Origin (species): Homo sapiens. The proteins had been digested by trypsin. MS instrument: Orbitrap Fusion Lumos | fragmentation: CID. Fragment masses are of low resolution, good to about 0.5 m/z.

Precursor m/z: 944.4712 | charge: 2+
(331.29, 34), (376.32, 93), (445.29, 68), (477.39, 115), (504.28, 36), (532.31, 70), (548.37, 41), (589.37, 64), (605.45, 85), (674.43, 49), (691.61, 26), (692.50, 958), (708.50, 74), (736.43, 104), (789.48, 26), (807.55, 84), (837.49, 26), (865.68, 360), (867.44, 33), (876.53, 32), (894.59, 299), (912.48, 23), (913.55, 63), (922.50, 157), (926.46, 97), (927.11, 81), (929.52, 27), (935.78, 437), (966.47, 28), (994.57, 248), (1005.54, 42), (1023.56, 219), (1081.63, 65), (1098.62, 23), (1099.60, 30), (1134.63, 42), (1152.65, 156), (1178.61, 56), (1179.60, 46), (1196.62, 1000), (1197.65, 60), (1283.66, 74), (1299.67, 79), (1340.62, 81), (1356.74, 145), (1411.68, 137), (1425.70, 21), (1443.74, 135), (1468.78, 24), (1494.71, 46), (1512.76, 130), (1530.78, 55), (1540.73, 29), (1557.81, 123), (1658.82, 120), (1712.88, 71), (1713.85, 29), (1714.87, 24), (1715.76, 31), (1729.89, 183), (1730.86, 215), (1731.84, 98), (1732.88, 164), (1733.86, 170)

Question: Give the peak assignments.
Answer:
y1	376.32
y2	477.39
y3	548.37
y4	605.45
y5	692.50
y6	807.55
y7	894.59
y8	1023.56
y9	1152.65
y10	1299.67
y11	1356.74
y12	1443.74
y13	1557.81
b1	331.29
b2	445.29
b3	532.31
b4	589.37
b5	736.43
b6	865.68
b7	994.57
b8	1081.63
b9	1196.62
b10	1283.66
b11	1340.62
b12	1411.68
b13	1512.76
y5-H2O	674.43
y6-H2O	789.48
y7-H2O	876.53
y8-H2O	1005.54
y9-H2O	1134.63
y12-H2O	1425.70
y13-NH3	1540.73
b9-H2O	1178.61
b13-H2O	1494.71
a3	504.28
a5	708.50
a6	837.49
a7	966.47
precursor-H2O++	935.78
b9 iso1	1197.65

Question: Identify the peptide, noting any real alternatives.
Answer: [TMT6plex]-TNSGFEESDSGATK[TMT6plex] 99%

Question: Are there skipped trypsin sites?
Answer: Zero missed sites.

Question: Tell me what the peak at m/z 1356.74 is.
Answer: m/z 1356.74 is identified as y11, representing the last 11 residues (GFEESDSGATK), charge 1+.

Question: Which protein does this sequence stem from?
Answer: Serine/threonine-protein phosphatase 6 regulatory ankyrin repeat subunit B (ANKRD44, Q8N8A2), residues 555 to 568.

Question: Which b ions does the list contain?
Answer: b1, b2, b3, b4, b5, b6, b7, b8, b9, b10, b11, b12 and b13.